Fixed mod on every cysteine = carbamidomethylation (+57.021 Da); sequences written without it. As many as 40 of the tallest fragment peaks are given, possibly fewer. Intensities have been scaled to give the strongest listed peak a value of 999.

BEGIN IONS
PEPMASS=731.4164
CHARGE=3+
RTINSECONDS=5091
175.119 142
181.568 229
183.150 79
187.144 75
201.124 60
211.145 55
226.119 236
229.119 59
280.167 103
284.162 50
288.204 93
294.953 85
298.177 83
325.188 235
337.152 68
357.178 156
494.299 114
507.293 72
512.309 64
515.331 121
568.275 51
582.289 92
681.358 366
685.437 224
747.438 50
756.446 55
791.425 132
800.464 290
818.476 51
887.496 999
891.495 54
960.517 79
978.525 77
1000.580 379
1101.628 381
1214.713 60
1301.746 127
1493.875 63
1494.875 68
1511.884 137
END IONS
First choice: LDQPQVPLSLTLSDK[Acetyl]NLLR, very high
PTMs: acetylation on K15 | Molecular formula: C97H166N26O31 | Intensity explained: 84% | Cleavages seen: 14 of 18 | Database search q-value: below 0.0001 | From protein: Poly(A) polymerase (PAP1, P29468) | Location: 160-178 | Measured neutral mass: 2191.227 Da | Order not fixed by the main ion series: L1-D2, P4-Q5, P7-L8, N16-L17
Fragment annotation: [(175.119, "y1"), (288.204, "y2"), (515.331, "y4"), (685.437, "y5"), (800.464, "y6"), (887.496, "y7"), (1000.580, "y8"), (1101.628, "y9"), (1214.713, "y10"), (1301.746, "y11"), (1511.884, "y13"), (756.446, "y13++"), (229.119, "b2"), (357.178, "b3"), (582.289, "b5"), (681.358, "b6"), (891.495, "b8"), (978.525, "b9"), (1493.875, "y13-H2O"), (747.438, "y13-H2O++"), (960.517, "b9-H2O"), (201.124, "a2"), (183.150, "int PL-CO"), (211.145, "int PL"), (226.119, "int QP"), (280.167, "int PLS-H2O"), (298.177, "int PLS"), (325.188, "int PQV"), (512.309, "int PLSLT"), (1494.875, "y13-H2O isotope")]

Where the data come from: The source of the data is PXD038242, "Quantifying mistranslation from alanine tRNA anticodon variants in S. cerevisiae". This one is from Saccharomyces cerevisiae. Sample details: material: cells; medium: medium lacking leucine and uracil. Enzyme: trypsin. Instrument = Orbitrap Eclipse; fragmentation = HCD.